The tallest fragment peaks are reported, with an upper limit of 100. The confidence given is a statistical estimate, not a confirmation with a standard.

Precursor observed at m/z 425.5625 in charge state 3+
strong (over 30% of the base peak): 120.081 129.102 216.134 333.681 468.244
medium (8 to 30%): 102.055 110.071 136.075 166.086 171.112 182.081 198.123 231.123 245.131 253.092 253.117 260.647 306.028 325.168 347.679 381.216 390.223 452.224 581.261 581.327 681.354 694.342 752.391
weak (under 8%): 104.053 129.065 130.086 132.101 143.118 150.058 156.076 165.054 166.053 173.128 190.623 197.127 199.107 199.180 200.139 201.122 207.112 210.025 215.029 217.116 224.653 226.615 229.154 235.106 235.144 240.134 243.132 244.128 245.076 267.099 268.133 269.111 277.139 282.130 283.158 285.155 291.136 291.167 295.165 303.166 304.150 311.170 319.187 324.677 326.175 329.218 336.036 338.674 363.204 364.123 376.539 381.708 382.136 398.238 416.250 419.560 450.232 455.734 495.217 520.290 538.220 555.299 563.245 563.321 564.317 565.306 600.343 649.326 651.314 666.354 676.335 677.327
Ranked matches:
1. AKHDELISKSF, 99%
Error: -0.8 ppm
Explained intensity: 34%
From protein: Protein yippee-like 4 (YPEL4, Q96NS1)
Observed mass: 1273.666 Da
Fragment matches:
  166.086 y1 +F
  253.117 y2 +S
  381.216 y3 +K
  468.244 y4 +S
  581.327 y5 +I
  291.167 y5++
  200.139 b2 +AK
  452.224 b4 +HD
  226.615 b4++
  581.261 b5 +E
  291.136 b5++
  347.679 b6++ +L
  555.299 b10++
  235.106 y2-H2O
  363.204 y3-H2O
  450.232 y4-H2O
  563.321 y5-H2O
  319.187 b3-H2O
  282.130 b5-H2O++
  676.335 b6-H2O
  677.327 b6-NH3
  338.674 b6-H2O++
  419.560 precursor-H2O+++
  285.155 internal SKS-H2O
  303.166 internal SKS
  329.218 internal ISK
  364.123 internal HDE-H2O
  382.136 internal HDE
  416.250 internal ISKS
  495.217 internal HDEL
  102.055 Imm-E
  110.071 Imm-H
  120.081 Imm-F

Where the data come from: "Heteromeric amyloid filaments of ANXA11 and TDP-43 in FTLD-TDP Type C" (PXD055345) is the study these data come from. Sample source (organism): Homo sapiens. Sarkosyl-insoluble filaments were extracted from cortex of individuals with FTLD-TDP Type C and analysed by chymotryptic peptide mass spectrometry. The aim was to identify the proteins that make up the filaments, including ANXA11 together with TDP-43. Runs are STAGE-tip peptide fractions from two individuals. Conditions of this sample: material: prefrontal cortex, sarkosyl-insoluble filament extract; clinical group: FTLD-TDP type C; extract: sarkosyl-insoluble, chymotrypsin digest; fraction: 2. Protease for the digest: chymotrypsin. The mass spectrometer used was Q Exactive Plus, with HCD as the fragmentation method.